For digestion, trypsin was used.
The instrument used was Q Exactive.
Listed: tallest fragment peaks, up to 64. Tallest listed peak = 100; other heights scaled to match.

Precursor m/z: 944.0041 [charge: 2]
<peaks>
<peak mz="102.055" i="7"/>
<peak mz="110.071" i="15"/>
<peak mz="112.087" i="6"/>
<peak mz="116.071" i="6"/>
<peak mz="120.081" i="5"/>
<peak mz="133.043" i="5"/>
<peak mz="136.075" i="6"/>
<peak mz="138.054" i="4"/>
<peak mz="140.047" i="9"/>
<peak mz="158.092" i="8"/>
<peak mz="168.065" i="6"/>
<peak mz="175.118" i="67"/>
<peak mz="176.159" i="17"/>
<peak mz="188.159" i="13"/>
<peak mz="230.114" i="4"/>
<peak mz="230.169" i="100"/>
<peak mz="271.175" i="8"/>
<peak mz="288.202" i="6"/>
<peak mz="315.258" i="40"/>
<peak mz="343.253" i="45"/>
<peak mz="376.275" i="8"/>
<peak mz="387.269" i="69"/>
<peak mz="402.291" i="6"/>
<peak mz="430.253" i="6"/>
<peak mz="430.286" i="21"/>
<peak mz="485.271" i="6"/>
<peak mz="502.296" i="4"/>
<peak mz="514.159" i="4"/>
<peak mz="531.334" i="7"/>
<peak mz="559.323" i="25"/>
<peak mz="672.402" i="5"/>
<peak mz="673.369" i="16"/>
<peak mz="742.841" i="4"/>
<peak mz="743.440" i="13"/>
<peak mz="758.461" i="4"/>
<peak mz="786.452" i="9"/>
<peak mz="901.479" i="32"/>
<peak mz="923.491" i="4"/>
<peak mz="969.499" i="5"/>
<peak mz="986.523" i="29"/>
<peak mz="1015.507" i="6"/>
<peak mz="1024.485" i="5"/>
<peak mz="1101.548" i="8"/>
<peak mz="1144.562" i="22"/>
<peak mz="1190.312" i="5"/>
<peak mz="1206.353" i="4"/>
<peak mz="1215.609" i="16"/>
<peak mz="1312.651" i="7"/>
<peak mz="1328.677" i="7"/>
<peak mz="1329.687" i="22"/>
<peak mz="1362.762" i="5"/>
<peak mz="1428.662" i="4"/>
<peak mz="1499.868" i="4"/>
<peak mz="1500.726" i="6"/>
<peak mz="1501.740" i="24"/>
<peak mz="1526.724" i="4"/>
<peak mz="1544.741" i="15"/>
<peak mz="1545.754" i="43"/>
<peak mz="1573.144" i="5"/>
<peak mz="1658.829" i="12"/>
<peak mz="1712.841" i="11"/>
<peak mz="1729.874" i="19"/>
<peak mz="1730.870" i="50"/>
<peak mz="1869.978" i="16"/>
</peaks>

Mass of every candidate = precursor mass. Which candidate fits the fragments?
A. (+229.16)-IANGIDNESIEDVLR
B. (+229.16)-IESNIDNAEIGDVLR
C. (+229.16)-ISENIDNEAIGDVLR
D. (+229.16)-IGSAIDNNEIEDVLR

Option C. Matches (b and y ions) = 7 for A, 17 for B, 19 for C and 10 for D.

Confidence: high
Assigned peaks:
  230.169 tag ion
  387.269 y3
  175.118 y1
  343.253 b1
  315.258 a1
  901.479 b6
  986.523 y9
  559.323 b3
  1144.562 b8
  430.286 b2
  673.369 b4
  1215.609 b9
  1544.741 y14
  743.440 y7
  786.452 b5
  158.092 y1-NH3
  1101.548 y10
  271.175 y2-NH3
  531.334 a3
  1328.677 b10
  102.055 imm. E
  485.271 y4-NH3
  288.202 y2
  112.087 imm. R-NH3
  1500.726 b12
  402.291 a2
  969.499 y9-NH3
  672.402 y6
  758.461 a5
  502.296 y4